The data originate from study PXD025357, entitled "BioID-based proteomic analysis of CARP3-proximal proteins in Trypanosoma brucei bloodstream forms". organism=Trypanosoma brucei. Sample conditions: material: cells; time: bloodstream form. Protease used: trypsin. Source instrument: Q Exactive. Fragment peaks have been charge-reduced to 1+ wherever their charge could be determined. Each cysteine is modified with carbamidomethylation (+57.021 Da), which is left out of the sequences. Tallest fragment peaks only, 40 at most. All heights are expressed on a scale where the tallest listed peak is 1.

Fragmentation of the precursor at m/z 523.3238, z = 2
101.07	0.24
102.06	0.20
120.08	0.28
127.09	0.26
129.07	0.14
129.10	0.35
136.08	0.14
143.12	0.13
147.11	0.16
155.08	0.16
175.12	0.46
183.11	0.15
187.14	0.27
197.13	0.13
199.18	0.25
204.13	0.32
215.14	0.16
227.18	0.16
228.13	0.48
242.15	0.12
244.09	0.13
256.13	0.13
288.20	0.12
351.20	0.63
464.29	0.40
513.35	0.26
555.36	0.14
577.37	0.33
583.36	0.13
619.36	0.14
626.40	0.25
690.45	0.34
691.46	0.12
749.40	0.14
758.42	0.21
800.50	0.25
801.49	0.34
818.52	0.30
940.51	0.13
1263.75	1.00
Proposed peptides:
* GAVQLILFGK (confidence 0.99)
Modifications: none
Monoisotopic mass: 1044.6332 Da
Error: -0.1 ppm
Intensity explained: 39%
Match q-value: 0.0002
Protein's organism: Trypanosoma brucei
Measured neutral mass: 1044.633 Da
What each peak is: 101.07 (a2+), 120.08 (immonium F), 129.07 (b2+), 129.10 (y1-H2O+), 147.11 (y1+), 204.13 (y2+), 228.13 (b3+), 351.20 (y3+), 464.29 (y4+), 577.37 (y5+), 801.49 (y7-NH3+), 818.52 (y7+)